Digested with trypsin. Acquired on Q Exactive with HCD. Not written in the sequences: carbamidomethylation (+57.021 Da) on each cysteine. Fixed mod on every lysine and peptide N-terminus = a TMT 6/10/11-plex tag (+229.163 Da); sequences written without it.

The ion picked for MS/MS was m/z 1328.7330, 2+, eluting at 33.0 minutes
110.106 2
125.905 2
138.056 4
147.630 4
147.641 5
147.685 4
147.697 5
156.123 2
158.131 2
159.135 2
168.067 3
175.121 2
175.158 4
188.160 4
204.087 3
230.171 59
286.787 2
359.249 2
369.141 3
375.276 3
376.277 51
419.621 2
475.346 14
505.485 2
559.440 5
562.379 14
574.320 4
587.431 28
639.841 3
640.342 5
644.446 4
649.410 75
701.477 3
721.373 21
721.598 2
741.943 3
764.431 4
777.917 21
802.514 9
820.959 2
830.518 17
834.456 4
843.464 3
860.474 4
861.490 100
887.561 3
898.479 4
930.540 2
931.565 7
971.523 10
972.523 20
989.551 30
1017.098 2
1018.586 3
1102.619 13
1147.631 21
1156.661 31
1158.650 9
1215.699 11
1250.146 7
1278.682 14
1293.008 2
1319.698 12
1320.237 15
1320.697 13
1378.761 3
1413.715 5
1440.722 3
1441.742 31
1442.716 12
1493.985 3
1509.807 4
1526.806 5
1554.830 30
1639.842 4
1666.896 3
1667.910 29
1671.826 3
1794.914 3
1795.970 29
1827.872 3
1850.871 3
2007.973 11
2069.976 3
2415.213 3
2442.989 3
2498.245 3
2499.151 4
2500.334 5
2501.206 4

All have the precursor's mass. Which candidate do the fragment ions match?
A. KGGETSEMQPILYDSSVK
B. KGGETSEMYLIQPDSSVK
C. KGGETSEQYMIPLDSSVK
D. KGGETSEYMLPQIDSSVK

The answer is B.

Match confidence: almost certain
Assigned peaks: 230.17: cleaved tag; 359.25: y1-NH3; 376.28: y1; 475.35: y2; 559.44: a1; 562.38: y3; 587.43: b1; 644.45: b2; 649.41: y4; 701.48: b3; 721.37: b9(2+); 764.43: y5; 777.92: b10(2+); 830.52: b4; 834.46: b11(2+); 861.49: y6; 898.48: b12(2+); 931.57: b5; 971.52: y7-H2O; 972.52: y7-NH3; 989.55: y7; 1018.59: b6; 1102.62: y8; 1147.63: b7; 1215.70: y9; 1278.68: b8; 1320.24: prec-NH3(2+); 1378.76: y10; 1441.74: b9; 1509.81: y11; 1554.83: b10; 1667.91: b11; 1795.97: b12